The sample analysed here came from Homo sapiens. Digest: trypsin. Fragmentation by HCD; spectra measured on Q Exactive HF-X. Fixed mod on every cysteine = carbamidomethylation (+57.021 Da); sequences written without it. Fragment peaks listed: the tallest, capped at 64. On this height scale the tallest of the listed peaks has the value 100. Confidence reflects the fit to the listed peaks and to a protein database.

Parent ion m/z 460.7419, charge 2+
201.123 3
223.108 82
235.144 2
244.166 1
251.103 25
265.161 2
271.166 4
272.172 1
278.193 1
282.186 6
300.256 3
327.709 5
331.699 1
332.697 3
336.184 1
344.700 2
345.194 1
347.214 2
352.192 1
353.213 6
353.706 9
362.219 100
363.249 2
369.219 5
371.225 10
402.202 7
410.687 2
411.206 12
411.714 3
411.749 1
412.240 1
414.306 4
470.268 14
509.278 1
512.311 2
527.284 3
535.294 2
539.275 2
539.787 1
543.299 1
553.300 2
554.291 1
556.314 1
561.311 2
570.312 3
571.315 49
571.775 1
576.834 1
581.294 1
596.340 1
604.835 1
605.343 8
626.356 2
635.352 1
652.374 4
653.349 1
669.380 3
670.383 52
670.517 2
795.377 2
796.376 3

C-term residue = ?
Residue: arginine (R).

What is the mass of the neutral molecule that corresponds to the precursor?
919.469 Da; that is (m/z − 1.00728) times 2.

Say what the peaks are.
y2 (282.186) | y3 (369.219) | y4 (470.268) | y5 (571.315) | y6 (670.383) | b2 (251.103) | y2-NH3 (265.161) | y3-NH3 (352.192) | y5-H2O (553.300) | y5-NH3 (554.291) | y6-H2O (652.374) | a2 (223.108) | int VT (201.123)

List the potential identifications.
SYVTTSTR[+6.0201], probability 0.99